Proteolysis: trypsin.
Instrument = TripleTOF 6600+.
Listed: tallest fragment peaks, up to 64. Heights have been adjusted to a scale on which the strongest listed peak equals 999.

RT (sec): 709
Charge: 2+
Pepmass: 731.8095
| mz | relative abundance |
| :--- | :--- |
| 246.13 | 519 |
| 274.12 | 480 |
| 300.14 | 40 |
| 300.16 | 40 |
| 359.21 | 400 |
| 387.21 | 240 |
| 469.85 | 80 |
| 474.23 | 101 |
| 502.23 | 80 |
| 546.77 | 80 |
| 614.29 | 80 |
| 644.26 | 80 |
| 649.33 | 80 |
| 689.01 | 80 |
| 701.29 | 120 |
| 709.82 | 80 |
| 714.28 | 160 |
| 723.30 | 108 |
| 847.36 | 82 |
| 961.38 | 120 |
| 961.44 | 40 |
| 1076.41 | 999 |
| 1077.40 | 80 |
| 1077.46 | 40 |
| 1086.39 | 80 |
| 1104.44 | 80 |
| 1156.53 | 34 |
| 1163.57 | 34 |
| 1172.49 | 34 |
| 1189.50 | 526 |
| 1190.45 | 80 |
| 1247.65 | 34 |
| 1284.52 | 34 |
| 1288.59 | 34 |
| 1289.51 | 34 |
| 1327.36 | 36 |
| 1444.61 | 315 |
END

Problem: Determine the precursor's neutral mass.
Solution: Neutral mass: 1461.604 Da; formula: (m/z − 1.00728) × 2.

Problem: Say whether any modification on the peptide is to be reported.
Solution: Yes, it has carbamidomethylation on C1.

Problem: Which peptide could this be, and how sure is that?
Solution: C(cam)LIDNDEEDPSR
Probability correct: 99%

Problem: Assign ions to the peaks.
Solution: a2 at 246.13, b2 at 274.12, y3 at 359.21, b3 at 387.21, y4 at 474.23, b4 at 502.23, b6-NH3 at 714.28, precursor-NH3++ at 723.30, y8 at 961.38, y9 at 1076.41, b9-H2O at 1086.39, y10 at 1189.50

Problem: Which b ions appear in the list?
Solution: b2, b3 and b4.

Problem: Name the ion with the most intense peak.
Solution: For m/z 1076.41, the assignment is y9: the last 9 residues (DNDEEDPSR), charge 1+.

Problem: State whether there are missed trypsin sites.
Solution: Missed cleavages: none.

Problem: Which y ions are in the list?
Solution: y3, y4, y8, y9 and y10.